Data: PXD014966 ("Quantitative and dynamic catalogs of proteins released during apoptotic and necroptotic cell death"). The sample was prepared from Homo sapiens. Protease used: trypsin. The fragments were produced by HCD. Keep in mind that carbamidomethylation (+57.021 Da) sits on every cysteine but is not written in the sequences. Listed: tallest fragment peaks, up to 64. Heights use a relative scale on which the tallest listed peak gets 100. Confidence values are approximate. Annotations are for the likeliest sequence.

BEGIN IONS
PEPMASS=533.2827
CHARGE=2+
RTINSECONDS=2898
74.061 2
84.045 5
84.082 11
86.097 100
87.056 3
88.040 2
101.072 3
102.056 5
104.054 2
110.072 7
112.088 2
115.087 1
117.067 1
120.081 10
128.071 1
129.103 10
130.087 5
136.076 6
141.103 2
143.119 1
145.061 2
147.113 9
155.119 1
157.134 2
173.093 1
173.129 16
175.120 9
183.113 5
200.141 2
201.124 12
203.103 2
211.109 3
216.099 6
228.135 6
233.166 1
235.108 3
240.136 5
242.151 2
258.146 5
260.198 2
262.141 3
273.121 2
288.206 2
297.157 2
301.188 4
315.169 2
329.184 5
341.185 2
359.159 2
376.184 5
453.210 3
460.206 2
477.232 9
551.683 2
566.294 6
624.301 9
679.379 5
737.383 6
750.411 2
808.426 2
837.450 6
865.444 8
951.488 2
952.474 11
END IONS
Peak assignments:
ion	m/z
imm. T	74.061
imm. K-17	84.082
imm. L/I	86.097
imm. N	87.056
imm. D	88.040
int(SG-28)	117.067
imm. F	120.081
y1-18	129.103
y1-17	130.087
int(SG)	145.061
y1	147.113
a2	173.129
b2-18	183.113
b2	201.124
int(TN)	216.099
b3-18	240.136
int(GAL)	242.151
b3	258.146
y2	262.141
a4	301.188
b4	329.184
y3-17	359.159
y3	376.184
y4-17	460.206
y4	477.232
y5	624.301
y6	737.383
y7	808.426
y8	865.444
y9	952.474
Proposed peptides:
* ISGALFTNDK, probability 0.99
Modified residues: none | Elemental formula: C47H76N12O16 | Calculated monoisotopic mass: 1064.5502 Da | Precursor mass error: +0.6 ppm | Bond coverage: 9 of 9 | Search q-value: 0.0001 | Neutral mass: 1064.551 Da